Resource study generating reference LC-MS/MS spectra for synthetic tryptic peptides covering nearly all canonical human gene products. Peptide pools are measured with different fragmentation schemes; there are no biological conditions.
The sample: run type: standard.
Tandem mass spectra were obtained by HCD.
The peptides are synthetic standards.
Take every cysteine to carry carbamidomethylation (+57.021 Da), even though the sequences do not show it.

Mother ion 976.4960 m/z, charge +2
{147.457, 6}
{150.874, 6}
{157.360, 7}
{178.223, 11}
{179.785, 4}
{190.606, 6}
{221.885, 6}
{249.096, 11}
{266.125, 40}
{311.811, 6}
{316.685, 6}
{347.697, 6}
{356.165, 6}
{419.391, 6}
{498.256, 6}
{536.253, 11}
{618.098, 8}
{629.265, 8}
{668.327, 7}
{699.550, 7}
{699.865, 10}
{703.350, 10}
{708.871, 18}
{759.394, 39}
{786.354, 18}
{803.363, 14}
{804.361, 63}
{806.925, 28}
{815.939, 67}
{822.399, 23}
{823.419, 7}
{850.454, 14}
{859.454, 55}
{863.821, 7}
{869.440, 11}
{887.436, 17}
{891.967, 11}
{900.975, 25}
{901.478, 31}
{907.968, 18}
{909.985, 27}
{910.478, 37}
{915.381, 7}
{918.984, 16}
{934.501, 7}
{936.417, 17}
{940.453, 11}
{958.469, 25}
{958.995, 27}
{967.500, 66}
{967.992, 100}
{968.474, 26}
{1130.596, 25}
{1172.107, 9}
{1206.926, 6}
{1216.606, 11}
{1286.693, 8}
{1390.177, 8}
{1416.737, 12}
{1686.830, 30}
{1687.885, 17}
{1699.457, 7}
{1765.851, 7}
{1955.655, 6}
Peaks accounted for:
y5	536.25
y11	1130.60
y12	1286.69
y17^2	907.97
b2	266.13
b7	822.40
b13	1416.74
b13^2	708.87
b14^2	759.39
b15^2	815.94
b16^2	859.45
b17^2	909.99
b2-17	249.10
b13-18^2	699.87
b15-18^2	806.93
b16-18^2	850.45
b17-18^2	900.98
p-18^2	967.50
p-17^2	967.99
b17-18^2+i	901.48
b17^2+i	910.48
Match: HQSGQQRPPSISITLSTD
Confidence: secure, 99%
Lower-ranked matches: none found
Formula: C81H134N26O30
Theoretical neutral mass: 1950.9759 Da
Mass error: +0.8 ppm
Intensity explained: 57%